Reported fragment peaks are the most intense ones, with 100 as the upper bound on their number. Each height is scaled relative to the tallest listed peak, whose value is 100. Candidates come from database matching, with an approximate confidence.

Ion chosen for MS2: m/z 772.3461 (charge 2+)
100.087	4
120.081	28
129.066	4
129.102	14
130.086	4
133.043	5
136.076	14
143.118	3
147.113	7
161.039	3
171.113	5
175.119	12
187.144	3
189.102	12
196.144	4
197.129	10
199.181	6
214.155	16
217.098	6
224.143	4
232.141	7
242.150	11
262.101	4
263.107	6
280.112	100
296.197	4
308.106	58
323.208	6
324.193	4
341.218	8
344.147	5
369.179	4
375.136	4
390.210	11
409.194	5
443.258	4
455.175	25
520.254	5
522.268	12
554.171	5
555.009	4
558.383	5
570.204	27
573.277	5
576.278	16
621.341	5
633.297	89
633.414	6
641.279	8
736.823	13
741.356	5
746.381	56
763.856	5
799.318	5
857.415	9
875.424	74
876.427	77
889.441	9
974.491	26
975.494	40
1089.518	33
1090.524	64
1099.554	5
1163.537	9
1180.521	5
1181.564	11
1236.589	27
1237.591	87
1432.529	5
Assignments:
y(1)+ +R 175.119
y(2)+ +G 232.141
y(4)+ +SA 390.210
y(6)+ +GE 576.278
y(7)+ +G 633.297
y(8)+ +I 746.381
y(9)+ +E 875.424
y(10)+ +V 974.491
y(11)+ +D 1089.518
y(12)+ +F 1236.589
b(2)+ +C[Carbamidomethyl]F 308.106
b(3)+ +F 455.175
b(4)+ +D 570.204
y(9)-H2O+ 857.415
a(1)+ 133.043
a(2)+ 280.112
int AG 129.066
int IG-CO 143.118
int IG 171.113
int DVE 344.147
F immonium 120.081
y(9)+ isotope 876.427
Candidate: C[Carbamidomethyl]FFDVEIGGESAGR
Assignment confidence: 99%
Elemental formula: C66H98N18O23S | Theoretical neutral mass: 1542.6773 Da | Precursor mass error: +0.2 ppm | Intensity explained: 59% | Bond coverage: 10 of 13 | Protein: Peptidyl-prolyl cis-trans isomerase (KIW84_064279, A0A9D4WB51) | Protein's organism: Pisum sativum | Measured neutral mass: 1542.678 Da | Residues the ladder does not order: C1-F2, G9-E10, S11-A12

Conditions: Source species: Lathyrus oleraceus. Digested with trypsin. Acquisition was done on Orbitrap Eclipse.